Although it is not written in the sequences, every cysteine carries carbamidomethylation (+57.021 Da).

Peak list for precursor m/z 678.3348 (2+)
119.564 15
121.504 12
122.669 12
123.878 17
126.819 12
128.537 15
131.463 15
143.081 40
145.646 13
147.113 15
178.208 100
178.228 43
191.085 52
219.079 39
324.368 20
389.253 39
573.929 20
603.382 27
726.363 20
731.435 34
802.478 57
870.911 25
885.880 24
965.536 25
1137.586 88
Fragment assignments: 147.113 -> y1, 191.085 -> a2, 219.079 -> b2, 389.253 -> y2, 603.382 -> y4, 731.435 -> y5, 802.478 -> y6, 965.536 -> y7, 1137.586 -> y9
Best candidate: SMGDYAQTLK[GG]K (0.95)
Calculated monoisotopic mass: 1354.6551 Da
Precursor mass error: -0.0 ppm
Matched intensity: 48%
Backbone bonds with an ion: 7 of 10
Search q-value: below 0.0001
From protein: Transmembrane protein 209 (TMEM209, Q96SK2)
Residues: 278-288

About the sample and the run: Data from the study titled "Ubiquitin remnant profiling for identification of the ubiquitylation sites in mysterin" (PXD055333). Sample organism: Homo sapiens. Sample details: strain: HEK293T; material: cells; genotype: mysterin wild type overexpression; extract: K-ε-GG ubiquitin remnant peptide enrichment. Digestion enzyme: trypsin. The peptide ions were fragmented by HCD; the mass spectrometer was Orbitrap Fusion Lumos.